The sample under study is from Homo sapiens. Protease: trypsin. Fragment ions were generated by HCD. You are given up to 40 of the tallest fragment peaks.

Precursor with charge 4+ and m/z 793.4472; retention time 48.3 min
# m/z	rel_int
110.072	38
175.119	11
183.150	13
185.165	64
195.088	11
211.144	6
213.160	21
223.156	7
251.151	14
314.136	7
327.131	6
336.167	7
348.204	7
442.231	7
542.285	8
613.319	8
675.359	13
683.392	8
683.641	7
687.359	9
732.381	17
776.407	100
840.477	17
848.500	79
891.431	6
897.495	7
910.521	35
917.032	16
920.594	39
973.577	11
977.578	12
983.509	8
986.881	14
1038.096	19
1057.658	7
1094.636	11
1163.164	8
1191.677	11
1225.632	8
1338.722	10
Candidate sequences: {"VINDPIHGHIELHPLLVRIIDTPQFQR": "99%"}
Molecular formula: C145H232N42O38 | Error: +2.7 ppm | Matched intensity: 84% | Organism: Homo sapiens | Precursor neutral mass: 3169.760 Da | Order taken from the database: V1-I2, N3-D4, P5-I6, P14-I20, P23-Q26
Explained peaks:
| m/z | ion |
|---|---|
| 110.07 | H immonium |
| 175.12 | y1 |
| 183.15 | int. PI-CO |
| 185.17 | a2 |
| 195.09 | int. HG |
| 211.14 | int. PI |
| 213.16 | b2 |
| 223.16 | int. IH-CO |
| 251.15 | int. IH |
| 314.14 | int. DTP |
| 327.13 | int. NDP |
| 348.20 | int. PIH |
| 442.23 | b4 |
| 542.29 | int. PIHGH |
| 613.32 | b11(2+) |
| 675.36 | y5 |
| 776.41 | y6 |
| 840.48 | y21(3+) |
| 848.50 | y14(2+) |
| 891.43 | y7 |
| 910.52 | y23(3+) |
| 917.03 | y15(2+) |
| 973.58 | y16(2+) |
| 983.51 | b9 |
| 986.88 | y25(3+) |
| 1038.10 | y17(2+) |
| 1094.64 | y18(2+) |
| 1163.16 | y19(2+) |
| 1191.68 | y20(2+) |
| 1225.63 | b11 |
| 1338.72 | b12 |